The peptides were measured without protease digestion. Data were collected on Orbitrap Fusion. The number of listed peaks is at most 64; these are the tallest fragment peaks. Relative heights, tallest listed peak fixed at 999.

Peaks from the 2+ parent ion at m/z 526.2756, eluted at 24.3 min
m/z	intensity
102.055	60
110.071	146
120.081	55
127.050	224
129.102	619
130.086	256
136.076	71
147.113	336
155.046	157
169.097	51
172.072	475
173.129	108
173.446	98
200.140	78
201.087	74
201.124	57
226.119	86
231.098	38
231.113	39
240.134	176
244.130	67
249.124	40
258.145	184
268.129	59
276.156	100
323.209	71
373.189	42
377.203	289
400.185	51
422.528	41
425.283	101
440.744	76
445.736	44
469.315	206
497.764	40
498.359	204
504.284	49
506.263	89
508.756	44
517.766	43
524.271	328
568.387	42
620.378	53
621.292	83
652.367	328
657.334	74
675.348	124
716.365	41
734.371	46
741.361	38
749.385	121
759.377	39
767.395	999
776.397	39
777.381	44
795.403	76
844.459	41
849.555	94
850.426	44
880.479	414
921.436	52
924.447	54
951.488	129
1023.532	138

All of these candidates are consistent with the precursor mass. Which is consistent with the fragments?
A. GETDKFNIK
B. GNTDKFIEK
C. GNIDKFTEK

C
Compare the matched b and y ions: 2 for A, 7 for B and 13 for C.

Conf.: confident
Fragment matches:
y1: 147.113
y2: 276.156
y3: 377.203
y4: 524.271
y5: 652.367
y6: 767.395
y7: 880.479
y7(2+): 440.744
y8(2+): 497.764
b2: 172.072
b4: 400.185
b6: 675.348
b7: 776.397
y1-H2O: 129.102
y1-NH3: 130.086
y2-H2O: 258.145
y4-H2O: 506.263
y6-H2O: 749.385
b2-NH3: 155.046
b3-NH3: 268.129
b6-H2O: 657.334
p-NH3(2+): 517.766
int TE: 231.098
int FT-H2O: 231.113
int DK: 244.130
int FT: 249.124
int IDKF: 504.284
Imm-E: 102.055
Imm-F: 120.081